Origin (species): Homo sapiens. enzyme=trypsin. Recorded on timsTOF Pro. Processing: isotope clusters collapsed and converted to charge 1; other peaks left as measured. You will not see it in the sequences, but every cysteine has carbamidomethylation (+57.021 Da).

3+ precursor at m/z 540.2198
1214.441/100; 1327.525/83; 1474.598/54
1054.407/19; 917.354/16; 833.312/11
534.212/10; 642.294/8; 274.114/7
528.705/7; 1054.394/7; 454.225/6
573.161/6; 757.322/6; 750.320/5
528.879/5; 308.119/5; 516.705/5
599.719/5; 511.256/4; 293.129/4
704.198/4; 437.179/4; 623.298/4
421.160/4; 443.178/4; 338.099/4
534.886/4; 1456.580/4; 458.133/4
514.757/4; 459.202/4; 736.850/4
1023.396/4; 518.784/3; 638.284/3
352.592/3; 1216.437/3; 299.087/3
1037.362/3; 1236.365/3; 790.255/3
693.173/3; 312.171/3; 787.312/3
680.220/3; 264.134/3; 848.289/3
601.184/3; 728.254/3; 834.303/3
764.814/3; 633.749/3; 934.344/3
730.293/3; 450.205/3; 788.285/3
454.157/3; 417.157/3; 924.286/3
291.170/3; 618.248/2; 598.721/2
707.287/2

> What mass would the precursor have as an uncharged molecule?
The calculation (m/z − 1.00728) × 3 returns 1617.638 Da.

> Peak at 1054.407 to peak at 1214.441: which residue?
The gap is 160.034, which matches cysteine (C) with carbamidomethylation, residue mass 160.031.

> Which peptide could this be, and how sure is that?
1. GSFICHCDMGYSGK - 0.99

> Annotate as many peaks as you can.
264.134 a3
291.170 y3
443.178 y11+++
454.225 y4
458.133 int CHC
511.256 y5
534.212 p-H2O+++
598.721 y10-H2O++
642.294 y6
757.322 y7
917.354 y8
1054.407 y9
1214.441 y10
1327.525 y11
1456.580 y12-H2O
1474.598 y12